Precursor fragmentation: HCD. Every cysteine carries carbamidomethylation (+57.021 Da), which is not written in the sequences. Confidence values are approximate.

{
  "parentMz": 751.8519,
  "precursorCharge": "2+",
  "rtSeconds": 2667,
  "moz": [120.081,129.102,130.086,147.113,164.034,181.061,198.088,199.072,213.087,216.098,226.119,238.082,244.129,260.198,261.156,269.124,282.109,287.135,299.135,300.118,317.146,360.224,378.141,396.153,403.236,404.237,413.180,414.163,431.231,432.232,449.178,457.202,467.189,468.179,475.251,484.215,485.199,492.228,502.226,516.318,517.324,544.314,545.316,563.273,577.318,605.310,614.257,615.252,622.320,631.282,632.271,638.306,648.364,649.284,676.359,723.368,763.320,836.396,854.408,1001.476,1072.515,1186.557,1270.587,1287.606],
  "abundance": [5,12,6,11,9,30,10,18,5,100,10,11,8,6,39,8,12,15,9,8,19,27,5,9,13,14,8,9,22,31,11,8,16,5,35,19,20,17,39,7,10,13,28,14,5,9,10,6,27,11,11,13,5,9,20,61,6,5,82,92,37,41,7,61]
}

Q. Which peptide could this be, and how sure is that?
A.
1) SQTNAFMTFDVNK | firm

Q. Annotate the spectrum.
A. 216.098 [b2]; 1001.476 [y8]; 854.408 [y7]; 1287.606 [y11]; 723.368 [y6]; 1186.557 [y10]; 261.156 [y2]; 502.226 [b5]; 1072.515 [y9]; 475.251 [y4]; 622.320 [y5]; 360.224 [y3]; 485.199 [b5-17]; 484.215 [b5-18]; 317.146 [b3]; 199.072 [b2-17]; 287.135 [int(TNA)]; 129.102 [y1-18]; 147.113 [y1]; 631.282 [b6-18]; 632.271 [b6-17]; 198.088 [b2-18]; 414.163 [b4-17]; 299.135 [b3-18]; 413.180 [b4-18]; 300.118 [b3-17]; 244.129 [y2-17]; 269.124 [int(TNA-18)]; 1270.587 [y11-17]; 130.086 [y1-17]; 836.396 [y7-18]; 120.081 [Imm-F]

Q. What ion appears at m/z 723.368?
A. The ion observed at m/z 723.368 is y6. It represents the last 6 residues (TFDVNK), charge 1+.

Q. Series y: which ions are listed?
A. y1, y2, y3, y4, y5, y6, y7, y8, y9, y10 and y11.